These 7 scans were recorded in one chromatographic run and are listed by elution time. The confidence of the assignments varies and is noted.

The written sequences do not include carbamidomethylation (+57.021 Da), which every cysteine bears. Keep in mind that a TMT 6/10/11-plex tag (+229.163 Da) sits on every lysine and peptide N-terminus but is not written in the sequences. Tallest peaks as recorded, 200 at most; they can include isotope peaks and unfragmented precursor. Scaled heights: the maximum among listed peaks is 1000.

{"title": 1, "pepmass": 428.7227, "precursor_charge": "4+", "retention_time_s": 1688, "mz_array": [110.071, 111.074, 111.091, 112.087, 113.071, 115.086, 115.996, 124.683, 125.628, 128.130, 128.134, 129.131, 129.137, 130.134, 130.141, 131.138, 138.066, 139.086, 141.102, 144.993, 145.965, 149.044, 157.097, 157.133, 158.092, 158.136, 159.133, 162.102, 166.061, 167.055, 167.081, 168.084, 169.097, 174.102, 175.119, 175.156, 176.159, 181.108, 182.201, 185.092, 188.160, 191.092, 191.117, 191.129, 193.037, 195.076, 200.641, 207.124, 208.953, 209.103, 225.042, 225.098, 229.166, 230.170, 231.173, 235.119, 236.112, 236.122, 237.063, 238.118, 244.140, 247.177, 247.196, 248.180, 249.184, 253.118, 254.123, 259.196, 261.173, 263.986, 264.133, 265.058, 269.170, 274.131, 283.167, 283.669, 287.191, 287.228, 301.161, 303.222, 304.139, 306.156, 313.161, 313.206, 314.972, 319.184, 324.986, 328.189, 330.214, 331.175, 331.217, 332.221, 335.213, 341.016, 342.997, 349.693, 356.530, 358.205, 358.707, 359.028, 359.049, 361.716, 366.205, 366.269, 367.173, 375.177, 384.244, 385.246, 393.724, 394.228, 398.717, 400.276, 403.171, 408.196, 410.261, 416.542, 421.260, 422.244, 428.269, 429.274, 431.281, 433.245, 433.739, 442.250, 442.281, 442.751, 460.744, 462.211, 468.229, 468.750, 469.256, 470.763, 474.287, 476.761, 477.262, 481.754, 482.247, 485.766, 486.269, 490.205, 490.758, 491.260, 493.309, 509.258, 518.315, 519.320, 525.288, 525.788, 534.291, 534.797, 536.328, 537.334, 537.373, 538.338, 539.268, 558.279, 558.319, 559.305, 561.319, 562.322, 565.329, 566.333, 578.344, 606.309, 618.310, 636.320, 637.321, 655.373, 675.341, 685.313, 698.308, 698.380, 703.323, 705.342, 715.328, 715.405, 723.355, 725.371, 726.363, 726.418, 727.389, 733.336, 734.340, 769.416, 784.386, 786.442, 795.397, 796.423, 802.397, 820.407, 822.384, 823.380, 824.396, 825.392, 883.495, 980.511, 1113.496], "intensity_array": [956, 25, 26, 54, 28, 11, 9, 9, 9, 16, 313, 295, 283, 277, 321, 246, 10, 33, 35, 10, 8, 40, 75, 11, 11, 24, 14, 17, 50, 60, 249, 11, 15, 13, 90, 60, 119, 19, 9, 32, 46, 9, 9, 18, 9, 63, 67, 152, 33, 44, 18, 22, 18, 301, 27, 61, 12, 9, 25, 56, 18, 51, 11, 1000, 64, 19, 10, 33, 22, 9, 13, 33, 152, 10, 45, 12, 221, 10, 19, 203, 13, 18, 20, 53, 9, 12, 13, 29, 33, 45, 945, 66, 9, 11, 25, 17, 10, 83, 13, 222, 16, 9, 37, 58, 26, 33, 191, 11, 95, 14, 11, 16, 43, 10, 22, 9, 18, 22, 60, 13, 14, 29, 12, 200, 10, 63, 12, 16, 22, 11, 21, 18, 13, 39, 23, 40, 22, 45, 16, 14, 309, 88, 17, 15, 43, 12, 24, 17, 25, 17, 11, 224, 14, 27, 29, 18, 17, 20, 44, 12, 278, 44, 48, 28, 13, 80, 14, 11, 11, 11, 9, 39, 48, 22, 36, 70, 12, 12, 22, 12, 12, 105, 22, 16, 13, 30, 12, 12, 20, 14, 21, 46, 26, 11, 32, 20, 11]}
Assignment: no peptide assigned

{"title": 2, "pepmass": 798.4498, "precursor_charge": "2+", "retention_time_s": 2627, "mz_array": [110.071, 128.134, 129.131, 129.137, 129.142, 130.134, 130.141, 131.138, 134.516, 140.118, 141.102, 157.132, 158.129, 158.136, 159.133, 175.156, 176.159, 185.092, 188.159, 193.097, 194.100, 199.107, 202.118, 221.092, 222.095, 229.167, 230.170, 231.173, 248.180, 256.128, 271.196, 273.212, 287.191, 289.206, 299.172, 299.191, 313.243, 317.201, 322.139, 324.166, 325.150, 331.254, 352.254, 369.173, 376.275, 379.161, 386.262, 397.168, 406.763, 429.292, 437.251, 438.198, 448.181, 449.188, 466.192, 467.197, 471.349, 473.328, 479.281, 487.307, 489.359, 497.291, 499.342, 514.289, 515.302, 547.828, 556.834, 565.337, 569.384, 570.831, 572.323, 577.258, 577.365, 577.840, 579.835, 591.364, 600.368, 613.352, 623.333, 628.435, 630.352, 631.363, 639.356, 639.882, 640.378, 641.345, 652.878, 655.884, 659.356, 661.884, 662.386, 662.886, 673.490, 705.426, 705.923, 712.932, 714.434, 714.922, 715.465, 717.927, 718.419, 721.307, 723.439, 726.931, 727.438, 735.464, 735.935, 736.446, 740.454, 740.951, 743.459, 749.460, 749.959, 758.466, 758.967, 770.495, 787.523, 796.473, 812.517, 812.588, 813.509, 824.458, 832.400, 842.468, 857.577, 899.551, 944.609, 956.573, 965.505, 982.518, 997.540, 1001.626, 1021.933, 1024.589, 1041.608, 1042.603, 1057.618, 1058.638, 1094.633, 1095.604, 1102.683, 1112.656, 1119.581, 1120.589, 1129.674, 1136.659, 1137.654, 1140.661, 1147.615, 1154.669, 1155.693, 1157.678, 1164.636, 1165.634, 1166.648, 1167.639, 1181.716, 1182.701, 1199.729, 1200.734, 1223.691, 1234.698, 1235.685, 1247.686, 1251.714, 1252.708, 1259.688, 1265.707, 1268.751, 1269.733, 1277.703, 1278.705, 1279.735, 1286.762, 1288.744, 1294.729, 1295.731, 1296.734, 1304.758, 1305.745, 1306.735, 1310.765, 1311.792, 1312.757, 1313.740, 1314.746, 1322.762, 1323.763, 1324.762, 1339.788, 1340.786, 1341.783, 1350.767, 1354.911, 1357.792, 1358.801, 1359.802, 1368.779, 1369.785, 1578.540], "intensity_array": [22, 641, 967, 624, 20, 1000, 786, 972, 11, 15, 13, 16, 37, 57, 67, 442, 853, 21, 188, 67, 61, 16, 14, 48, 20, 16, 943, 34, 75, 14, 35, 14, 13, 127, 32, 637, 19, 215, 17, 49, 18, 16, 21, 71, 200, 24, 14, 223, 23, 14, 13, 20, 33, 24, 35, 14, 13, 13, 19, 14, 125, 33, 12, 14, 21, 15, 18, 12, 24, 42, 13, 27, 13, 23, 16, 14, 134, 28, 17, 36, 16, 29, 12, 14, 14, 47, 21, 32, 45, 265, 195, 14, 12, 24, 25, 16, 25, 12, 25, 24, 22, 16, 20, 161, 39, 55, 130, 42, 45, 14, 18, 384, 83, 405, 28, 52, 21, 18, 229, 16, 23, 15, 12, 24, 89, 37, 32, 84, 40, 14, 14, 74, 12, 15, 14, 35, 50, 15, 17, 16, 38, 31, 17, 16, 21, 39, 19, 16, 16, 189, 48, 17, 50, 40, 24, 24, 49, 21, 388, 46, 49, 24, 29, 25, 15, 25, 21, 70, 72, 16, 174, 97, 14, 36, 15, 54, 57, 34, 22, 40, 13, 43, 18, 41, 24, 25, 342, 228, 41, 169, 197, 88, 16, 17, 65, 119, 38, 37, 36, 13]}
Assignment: no peptide assigned

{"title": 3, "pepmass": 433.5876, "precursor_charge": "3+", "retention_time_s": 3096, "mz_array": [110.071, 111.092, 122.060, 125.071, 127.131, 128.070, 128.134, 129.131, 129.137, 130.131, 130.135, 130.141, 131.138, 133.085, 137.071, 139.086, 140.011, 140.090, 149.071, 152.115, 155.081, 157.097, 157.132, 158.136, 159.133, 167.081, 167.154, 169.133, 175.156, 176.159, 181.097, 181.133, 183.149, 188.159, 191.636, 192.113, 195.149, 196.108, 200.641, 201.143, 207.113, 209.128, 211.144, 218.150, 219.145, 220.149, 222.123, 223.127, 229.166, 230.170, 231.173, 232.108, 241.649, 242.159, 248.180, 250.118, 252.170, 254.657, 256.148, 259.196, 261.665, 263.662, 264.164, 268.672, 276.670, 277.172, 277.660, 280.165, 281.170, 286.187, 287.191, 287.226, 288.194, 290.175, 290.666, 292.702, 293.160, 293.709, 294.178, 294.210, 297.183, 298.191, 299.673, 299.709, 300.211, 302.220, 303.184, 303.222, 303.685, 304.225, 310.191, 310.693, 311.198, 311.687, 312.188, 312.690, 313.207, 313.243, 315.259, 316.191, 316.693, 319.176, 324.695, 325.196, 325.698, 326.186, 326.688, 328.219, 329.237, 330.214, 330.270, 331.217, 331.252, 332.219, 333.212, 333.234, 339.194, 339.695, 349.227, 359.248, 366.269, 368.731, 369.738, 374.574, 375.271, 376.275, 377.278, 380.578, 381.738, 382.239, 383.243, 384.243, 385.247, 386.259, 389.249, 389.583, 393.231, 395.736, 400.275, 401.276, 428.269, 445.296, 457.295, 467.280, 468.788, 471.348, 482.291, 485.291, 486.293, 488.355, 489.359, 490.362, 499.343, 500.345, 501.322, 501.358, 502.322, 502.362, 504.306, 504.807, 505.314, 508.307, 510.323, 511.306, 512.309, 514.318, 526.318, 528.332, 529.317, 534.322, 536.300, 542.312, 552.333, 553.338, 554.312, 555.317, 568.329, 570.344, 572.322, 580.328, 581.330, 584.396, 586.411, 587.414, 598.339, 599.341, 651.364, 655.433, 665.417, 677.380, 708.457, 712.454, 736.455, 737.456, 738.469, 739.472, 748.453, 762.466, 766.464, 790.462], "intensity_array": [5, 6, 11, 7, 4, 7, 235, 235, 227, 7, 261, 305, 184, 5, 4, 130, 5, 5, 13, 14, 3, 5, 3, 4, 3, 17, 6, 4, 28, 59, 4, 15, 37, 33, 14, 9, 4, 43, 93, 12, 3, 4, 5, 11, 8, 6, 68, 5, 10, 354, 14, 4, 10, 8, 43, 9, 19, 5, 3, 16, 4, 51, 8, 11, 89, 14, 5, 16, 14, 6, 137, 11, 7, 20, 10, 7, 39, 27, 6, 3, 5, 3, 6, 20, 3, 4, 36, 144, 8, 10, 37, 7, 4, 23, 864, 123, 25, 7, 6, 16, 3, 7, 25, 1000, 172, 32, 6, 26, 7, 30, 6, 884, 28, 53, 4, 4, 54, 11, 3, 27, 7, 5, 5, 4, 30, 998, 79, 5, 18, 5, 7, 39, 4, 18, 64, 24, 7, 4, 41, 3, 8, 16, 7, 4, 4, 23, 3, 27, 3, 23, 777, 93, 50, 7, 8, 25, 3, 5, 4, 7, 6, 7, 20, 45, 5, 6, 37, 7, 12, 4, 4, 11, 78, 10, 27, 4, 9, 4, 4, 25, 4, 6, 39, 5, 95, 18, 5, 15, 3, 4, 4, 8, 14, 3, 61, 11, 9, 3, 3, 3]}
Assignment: AVLAAT(+79.97)SK
ID confidence: very low, 30%
Alternative assignments: AVLAATS(+79.97)K (very low, 10%)
Too few site-determining ions to place the modification firmly.
What each peak is under the best match: 376.275 y1, 230.170 whole tag, 130.141 reporter ion, 130.135 reporter ion, 129.131 reporter ion, 128.134 reporter ion, 129.137 reporter ion, 131.138 reporter ion, 377.278 y1 iso1, 738.469 b6-H3PO4, 400.275 b2, 359.248 y1-NH3, 445.296 y2-H2O, 655.433 b5, 231.173 whole tag iso1, 739.472 b6-H3PO4 iso1, 130.131 reporter ion, 584.396 b4, 127.131 reporter ion, 401.276 b2 iso1

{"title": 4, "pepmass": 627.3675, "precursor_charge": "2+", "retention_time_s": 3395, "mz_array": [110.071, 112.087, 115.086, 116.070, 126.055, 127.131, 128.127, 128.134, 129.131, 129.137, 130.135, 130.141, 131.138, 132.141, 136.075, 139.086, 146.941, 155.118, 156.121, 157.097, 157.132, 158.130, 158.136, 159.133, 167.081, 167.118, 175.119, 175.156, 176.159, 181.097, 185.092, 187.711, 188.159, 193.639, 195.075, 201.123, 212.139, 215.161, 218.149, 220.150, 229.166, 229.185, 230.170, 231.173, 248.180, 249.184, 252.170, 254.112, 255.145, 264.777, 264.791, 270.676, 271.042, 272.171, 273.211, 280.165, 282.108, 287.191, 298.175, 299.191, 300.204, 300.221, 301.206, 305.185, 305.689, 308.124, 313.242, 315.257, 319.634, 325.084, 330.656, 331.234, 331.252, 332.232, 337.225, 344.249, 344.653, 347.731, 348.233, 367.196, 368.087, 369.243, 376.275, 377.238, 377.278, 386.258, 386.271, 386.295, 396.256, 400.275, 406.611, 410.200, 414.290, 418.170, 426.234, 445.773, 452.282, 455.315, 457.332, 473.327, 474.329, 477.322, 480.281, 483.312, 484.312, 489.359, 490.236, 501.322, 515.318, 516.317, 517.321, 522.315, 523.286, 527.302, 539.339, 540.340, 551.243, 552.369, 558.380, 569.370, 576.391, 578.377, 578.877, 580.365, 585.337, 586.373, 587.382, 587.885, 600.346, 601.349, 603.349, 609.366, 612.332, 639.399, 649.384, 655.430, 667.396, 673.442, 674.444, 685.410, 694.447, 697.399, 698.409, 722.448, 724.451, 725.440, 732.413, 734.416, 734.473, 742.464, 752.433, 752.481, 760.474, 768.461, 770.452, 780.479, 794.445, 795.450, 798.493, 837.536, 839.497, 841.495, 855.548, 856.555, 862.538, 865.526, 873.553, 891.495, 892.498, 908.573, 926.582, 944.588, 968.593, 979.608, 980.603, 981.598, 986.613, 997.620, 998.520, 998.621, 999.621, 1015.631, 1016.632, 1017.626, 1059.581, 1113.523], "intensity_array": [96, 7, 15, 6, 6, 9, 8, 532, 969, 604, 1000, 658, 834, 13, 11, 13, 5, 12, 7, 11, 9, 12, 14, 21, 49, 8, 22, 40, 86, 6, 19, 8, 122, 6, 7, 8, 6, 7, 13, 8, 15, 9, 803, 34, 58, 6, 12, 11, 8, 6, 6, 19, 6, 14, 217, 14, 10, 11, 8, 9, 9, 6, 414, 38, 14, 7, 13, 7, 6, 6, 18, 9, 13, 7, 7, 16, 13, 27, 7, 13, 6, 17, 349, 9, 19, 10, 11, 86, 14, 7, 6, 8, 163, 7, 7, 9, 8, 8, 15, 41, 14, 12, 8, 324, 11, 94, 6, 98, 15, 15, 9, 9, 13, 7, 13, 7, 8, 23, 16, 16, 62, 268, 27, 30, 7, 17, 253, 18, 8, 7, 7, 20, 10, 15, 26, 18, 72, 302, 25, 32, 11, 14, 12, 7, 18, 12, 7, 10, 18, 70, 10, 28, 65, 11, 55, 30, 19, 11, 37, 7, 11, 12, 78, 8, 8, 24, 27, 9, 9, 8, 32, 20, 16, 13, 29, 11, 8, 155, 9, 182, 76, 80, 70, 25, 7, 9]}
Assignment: AIS(+79.97)PSIK
ID confidence: medium, 70%
Alternative assignments: ALS(+79.97)PSLK (very low, 20%)
Leucine and isoleucine cannot be told apart here.
What each peak is under the best match: 130.135 reporter ion, 129.131 reporter ion, 131.138 reporter ion, 230.170 whole tag, 130.141 reporter ion, 129.137 reporter ion, 128.134 reporter ion, 301.206 b1, 376.275 y1, 483.312 b3-H3PO4, 673.442 y4, 578.377 prec-H3PO4 2+, 273.211 a1, 414.290 b2, 489.359 y2, 386.295 a2, 855.548 y6-H3PO4, 667.396 b5-H3PO4, 742.464 y5-H3PO4, 576.391 y3, 167.081 int. PS-H2O, 231.173 whole tag iso1, 580.365 b4-H3PO4, 780.479 b6-H3PO4, 578.877 prec-H3PO4 2+ iso1, 674.444 y4 iso1, 185.092 int. PS, 377.278 y1 iso1, 655.430 y4-H2O, 558.380 y3-H2O, 280.165 int. PSI-H2O, 132.141 reporter ion iso1, 484.312 b3-H3PO4 iso1, 157.097 int. PS-CO, 127.131 reporter ion, 128.127 reporter ion, 856.555 y6-H3PO4 iso1, 201.123 int. SI, 298.175 int. PSI, 337.225 y4 2+

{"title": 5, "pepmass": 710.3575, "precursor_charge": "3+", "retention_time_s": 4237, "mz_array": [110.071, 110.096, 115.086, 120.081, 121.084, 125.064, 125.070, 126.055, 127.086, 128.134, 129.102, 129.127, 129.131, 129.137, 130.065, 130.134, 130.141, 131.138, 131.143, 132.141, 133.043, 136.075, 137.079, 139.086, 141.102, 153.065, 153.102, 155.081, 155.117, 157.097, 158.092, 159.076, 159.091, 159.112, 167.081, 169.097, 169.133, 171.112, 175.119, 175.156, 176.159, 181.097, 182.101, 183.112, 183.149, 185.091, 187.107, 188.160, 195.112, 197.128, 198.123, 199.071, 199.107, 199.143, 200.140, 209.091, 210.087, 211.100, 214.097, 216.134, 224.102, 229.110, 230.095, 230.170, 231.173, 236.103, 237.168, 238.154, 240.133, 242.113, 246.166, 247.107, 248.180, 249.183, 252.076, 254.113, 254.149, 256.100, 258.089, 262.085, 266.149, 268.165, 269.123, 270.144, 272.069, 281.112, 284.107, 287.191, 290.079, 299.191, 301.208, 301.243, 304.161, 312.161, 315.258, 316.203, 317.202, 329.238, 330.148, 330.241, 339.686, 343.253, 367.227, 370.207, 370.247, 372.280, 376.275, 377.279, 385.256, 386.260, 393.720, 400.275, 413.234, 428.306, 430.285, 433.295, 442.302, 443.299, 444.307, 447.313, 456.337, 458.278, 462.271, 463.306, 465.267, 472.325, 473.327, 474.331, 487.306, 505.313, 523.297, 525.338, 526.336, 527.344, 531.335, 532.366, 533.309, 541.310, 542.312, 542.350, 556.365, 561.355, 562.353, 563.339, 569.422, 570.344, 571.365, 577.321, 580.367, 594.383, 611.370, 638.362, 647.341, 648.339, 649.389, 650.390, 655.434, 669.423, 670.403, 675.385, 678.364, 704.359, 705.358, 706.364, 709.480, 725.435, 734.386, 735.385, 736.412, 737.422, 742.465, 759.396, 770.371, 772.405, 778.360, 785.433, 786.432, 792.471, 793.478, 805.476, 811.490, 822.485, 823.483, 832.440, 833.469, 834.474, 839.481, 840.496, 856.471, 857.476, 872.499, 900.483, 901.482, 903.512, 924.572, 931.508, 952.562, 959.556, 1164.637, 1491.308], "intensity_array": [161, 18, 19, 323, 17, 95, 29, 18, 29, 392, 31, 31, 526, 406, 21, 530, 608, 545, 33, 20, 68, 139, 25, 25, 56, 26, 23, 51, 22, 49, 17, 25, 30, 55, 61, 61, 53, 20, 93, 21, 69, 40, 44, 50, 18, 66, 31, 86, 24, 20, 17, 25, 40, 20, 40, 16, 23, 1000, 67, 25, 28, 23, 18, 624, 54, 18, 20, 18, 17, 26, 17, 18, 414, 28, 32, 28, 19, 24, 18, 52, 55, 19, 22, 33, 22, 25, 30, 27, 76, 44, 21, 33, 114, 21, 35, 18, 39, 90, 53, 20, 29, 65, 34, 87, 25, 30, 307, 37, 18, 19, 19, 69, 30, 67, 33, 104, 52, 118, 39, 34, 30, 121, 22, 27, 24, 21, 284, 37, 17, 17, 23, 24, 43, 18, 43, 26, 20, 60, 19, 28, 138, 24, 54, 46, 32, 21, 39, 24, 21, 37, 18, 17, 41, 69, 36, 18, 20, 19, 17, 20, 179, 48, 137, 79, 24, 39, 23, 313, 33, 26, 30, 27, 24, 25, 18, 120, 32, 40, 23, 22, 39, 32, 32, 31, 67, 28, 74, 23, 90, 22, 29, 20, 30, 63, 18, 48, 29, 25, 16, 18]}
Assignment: no peptide assigned

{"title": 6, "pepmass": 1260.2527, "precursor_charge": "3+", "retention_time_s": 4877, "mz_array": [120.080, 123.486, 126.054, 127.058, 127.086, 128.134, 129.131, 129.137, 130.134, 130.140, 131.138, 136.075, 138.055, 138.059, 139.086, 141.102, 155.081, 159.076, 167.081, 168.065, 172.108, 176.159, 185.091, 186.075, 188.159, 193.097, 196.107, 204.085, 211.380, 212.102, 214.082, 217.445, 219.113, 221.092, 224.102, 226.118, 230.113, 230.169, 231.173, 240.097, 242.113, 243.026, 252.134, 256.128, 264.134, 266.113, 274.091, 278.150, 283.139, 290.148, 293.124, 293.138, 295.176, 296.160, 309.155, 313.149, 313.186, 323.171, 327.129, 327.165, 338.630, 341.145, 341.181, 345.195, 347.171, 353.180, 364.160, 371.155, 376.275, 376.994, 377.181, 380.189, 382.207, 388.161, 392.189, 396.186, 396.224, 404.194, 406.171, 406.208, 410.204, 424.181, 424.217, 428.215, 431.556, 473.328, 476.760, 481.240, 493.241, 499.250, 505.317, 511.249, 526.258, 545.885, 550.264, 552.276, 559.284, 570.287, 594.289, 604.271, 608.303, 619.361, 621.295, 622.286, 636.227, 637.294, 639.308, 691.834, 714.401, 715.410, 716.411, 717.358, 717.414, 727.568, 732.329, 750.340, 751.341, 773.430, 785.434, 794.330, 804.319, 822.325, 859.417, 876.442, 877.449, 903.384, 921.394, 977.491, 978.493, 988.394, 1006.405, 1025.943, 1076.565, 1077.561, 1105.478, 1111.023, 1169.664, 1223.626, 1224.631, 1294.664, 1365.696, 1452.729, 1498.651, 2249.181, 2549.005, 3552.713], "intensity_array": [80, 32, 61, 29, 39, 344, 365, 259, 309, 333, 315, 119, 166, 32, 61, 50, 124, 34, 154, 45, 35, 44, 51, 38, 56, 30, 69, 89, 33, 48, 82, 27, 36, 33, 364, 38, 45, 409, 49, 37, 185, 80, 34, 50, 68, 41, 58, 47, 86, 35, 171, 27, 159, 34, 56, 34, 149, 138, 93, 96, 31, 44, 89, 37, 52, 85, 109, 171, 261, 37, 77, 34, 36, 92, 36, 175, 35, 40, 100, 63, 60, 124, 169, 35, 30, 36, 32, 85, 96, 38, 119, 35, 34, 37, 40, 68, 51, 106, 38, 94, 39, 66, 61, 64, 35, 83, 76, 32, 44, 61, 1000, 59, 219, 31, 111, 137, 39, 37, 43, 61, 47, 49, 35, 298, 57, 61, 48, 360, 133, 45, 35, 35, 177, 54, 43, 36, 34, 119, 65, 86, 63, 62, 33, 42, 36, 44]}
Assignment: no reliable match

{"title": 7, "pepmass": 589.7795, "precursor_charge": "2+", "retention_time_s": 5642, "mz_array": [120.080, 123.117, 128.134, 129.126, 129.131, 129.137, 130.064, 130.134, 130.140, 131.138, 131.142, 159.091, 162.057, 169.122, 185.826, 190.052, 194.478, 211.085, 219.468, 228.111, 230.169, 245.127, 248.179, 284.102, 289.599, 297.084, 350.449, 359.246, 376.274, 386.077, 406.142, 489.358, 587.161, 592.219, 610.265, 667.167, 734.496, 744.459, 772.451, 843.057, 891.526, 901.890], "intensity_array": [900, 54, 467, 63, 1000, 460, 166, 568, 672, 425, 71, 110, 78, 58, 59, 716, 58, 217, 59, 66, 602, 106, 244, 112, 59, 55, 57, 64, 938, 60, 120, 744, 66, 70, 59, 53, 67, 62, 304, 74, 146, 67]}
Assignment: unidentified

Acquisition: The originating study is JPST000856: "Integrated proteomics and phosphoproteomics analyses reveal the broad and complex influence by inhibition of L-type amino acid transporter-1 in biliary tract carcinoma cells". The sample material stems from Homo sapiens. Protease for the digest: trypsin. MS used: Q Exactive.